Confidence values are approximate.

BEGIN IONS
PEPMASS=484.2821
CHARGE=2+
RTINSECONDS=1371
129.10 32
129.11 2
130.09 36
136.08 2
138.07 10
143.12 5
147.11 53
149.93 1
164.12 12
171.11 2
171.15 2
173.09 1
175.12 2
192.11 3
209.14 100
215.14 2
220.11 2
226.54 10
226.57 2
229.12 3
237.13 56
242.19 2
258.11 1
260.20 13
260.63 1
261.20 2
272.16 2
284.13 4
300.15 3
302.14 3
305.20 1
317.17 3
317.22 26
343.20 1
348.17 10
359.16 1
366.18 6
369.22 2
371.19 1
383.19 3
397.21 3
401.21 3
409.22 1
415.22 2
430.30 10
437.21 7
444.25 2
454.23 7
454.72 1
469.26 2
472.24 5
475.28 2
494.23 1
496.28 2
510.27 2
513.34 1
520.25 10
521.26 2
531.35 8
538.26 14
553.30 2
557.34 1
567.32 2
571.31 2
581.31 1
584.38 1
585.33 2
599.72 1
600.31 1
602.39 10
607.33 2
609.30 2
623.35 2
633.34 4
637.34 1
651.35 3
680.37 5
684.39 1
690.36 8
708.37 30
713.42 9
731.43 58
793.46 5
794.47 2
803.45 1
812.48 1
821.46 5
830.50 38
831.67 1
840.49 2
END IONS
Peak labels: [(147.11, "y1+"), (260.20, "y2+"), (317.22, "y3+"), (430.30, "y4+"), (531.35, "y5+"), (602.39, "y6+"), (731.43, "y7+"), (830.50, "y8+"), (237.13, "b2+"), (366.18, "b3+"), (437.21, "b4+"), (538.26, "b5+"), (651.35, "b6+"), (708.37, "b7+"), (821.46, "b8+"), (129.10, "y1-H2O+"), (130.09, "y1-NH3+"), (242.19, "y2-H2O+"), (513.34, "y5-H2O+"), (584.38, "y6-H2O+"), (713.42, "y7-H2O+"), (812.48, "y8-H2O+"), (348.17, "b3-H2O+"), (520.25, "b5-H2O+"), (260.63, "b5-H2O++"), (633.34, "b6-H2O+"), (317.17, "b6-H2O++"), (209.14, "a2+"), (510.27, "a5+"), (623.35, "a6+"), (680.37, "a7+"), (793.46, "a8+"), (475.28, "prec-H2O++"), (143.12, "internal LG-CO"), (171.11, "internal LG"), (173.09, "internal AT"), (215.14, "internal TL"), (229.12, "internal VE"), (284.13, "internal EAT-H2O"), (300.15, "internal VEA"), (302.14, "internal EAT"), (401.21, "internal VEAT"), (415.22, "internal EATL")]
Candidate: HVEATLGLK (confidence 99%)
Error: -0.2 ppm | Intensity explained: 83% | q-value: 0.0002 | Source protein: Alpha-1,4 glucan phosphorylase (FOMPIDRAFT_1124792, S8FLU7) | Precursor neutral mass: 966.550 Da | Order taken from the database: none

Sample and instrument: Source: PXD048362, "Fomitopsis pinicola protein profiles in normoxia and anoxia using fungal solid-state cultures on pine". The sample originates from Fomitopsis pinicola. The digestion used trypsin. Spectra from Orbitrap Exploris 480.